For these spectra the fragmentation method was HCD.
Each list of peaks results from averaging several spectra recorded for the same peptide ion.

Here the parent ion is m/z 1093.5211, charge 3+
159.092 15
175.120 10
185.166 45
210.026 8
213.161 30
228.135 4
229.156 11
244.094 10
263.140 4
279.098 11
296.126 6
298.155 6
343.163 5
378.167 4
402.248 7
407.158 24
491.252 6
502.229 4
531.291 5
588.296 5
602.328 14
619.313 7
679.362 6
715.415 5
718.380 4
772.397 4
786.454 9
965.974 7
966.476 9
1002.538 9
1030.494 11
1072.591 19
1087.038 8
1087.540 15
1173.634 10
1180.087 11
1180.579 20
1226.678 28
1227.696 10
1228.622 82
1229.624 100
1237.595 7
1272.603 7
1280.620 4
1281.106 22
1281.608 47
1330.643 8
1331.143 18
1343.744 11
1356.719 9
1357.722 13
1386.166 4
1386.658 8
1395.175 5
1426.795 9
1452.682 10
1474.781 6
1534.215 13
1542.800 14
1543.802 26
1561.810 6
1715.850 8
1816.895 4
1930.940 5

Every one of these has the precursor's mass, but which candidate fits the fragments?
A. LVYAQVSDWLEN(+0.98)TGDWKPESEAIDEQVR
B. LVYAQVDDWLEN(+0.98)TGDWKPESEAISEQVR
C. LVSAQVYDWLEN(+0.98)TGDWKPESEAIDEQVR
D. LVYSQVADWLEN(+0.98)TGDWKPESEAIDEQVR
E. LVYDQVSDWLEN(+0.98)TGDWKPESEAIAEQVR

Answer: E, LVYDQVSDWLEN(+0.98)TGDWKPESEAIAEQVR.

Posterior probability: 0.99
Marked peaks:
- y11 isotope, 1229.62
- y11, 1228.62
- y22^2+ isotope, 1281.61
- a2, 185.17
- b2, 213.16
- internal YDQ, 407.16
- y22^2+, 1281.11
- y20^2+ isotope, 1180.58
- y23^2+ isotope, 1331.14
- imm(W), 159.09
- parent-H2O^3+, 1087.54
- y13, 1542.80
- y5, 602.33
- y12 isotope, 1357.72
- internal YD, 279.10
- y18^2+, 1030.49
- y20^2+, 1180.09
- internal DQ, 244.09
- y1, 175.12
- y17^2+ isotope, 966.48
- y12, 1356.72
- y9, 1002.54
- y7, 786.45
- y24-NH3^2+ isotope, 1386.66
- y19^2+, 1087.04
- y23^2+, 1330.64
- y17^2+, 965.97
- y22-NH3^2+, 1272.60
- y3, 402.25
- b5, 619.31
- y21^2+, 1237.60
- b4, 491.25
- internal DQV, 343.16
- y6, 715.42
- y4, 531.29
- y17, 1930.94
- b6, 718.38
- internal SDWL, 502.23
- internal QV, 228.14
- y24-NH3^2+, 1386.17
- internal VYD, 378.17
- internal VY, 263.14